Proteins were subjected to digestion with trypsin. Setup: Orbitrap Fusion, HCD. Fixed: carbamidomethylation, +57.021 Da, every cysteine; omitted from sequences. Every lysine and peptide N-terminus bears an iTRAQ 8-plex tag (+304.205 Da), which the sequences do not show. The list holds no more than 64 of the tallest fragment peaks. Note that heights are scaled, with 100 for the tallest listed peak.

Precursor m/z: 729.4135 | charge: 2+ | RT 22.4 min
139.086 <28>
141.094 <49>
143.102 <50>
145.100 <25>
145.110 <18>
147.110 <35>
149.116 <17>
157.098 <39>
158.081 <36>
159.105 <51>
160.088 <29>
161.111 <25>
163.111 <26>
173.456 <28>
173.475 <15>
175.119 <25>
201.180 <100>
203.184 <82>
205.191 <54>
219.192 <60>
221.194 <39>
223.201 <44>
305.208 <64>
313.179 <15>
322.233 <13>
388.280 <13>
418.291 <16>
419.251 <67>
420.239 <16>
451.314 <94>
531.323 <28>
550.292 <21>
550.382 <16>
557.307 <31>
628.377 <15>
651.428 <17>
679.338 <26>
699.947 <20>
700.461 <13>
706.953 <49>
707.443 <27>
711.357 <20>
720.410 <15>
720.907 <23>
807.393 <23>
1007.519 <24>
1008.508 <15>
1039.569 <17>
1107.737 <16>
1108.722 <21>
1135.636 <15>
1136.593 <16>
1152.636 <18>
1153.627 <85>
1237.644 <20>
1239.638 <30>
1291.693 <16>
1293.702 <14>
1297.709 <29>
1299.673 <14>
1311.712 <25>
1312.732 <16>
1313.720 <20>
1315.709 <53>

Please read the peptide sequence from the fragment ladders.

From precursor m/z 729.4135 and charge 2+, the neutral mass comes to 1456.812 Da.

Take water plus a proton (19.018) as the start and read the y series from the C-terminus:
y1 451.314: +432.296 = K(+304.21)
y2 550.382: +99.068 = V
y3 651.428: +101.046 = T
y? 1039.569: +388.141 = an open gap
Last y ion to whole peptide (MH+): 418.25 = N with the terminal +304.21

b series, reading in from the N-terminus, initial value a proton (1.007):
b1 419.251: +418.244 = N with the terminal +304.21
b2 550.292: +131.041 = M
b3 679.338: +129.046 = E
b4 807.393: +128.055 = Q
b6 1007.519: +200.126 = possibly L/I + S, or T + V (order not shown)
Last b ion to whole peptide (MH+, less water): 432.29 = K(+304.21)

The peptide comes out as NMEQTVK, calculated mass 1456.817 Da.

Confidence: very strong
Peak identities: b1 = 419.251; y1 = 451.314; b2 = 550.292; y2 = 550.382; y3 = 651.428; b3 = 679.338; precursor-H2O²⁺ = 720.410; precursor-NH3²⁺ = 720.907; b4 = 807.393; b6 = 1007.519; y6 = 1039.569